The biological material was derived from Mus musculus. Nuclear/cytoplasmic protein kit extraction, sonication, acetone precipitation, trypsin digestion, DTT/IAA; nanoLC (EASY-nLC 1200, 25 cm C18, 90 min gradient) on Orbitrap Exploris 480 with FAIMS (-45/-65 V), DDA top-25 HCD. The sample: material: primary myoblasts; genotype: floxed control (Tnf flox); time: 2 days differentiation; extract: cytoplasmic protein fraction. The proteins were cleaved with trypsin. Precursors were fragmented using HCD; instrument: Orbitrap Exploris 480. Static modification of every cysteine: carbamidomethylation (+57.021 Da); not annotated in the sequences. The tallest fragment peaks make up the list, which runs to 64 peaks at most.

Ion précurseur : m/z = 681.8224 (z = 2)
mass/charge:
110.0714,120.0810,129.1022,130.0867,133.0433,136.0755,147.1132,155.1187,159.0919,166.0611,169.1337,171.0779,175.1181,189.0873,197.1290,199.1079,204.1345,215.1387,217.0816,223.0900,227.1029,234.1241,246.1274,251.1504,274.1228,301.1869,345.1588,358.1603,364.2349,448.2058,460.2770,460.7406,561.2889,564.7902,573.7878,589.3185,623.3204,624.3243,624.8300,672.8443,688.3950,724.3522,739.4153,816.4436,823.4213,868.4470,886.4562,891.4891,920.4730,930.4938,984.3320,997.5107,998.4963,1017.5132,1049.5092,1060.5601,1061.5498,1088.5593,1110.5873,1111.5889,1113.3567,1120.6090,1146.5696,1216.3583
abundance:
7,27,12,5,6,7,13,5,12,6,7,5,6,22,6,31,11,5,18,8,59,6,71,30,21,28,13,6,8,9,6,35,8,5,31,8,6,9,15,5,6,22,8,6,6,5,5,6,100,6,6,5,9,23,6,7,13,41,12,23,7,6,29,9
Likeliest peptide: SEPEPVYIDEGK, 0.90
PTMs: none
Formula: C60H91N13O23
Intensity explained: 35%
Bond coverage: 9 of 11
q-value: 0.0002
Order not fixed by the main ion series: S1-E2, D9-E10
Identified fragments: 147.1132 = y1, 204.1345 = y2, 448.2058 = y4, 561.2889 = y5, 724.3522 = y6, 823.4213 = y7, 920.4730 = y8, 460.7406 = y8 2+, 1049.5092 = y9, 1146.5696 = y10, 573.7878 = y10 2+, 217.0816 = b2, 129.1022 = y1-H2O, 130.0867 = y1-NH3, 189.0873 = a2, 358.1603 = int(IDE), 136.0755 = immonium Y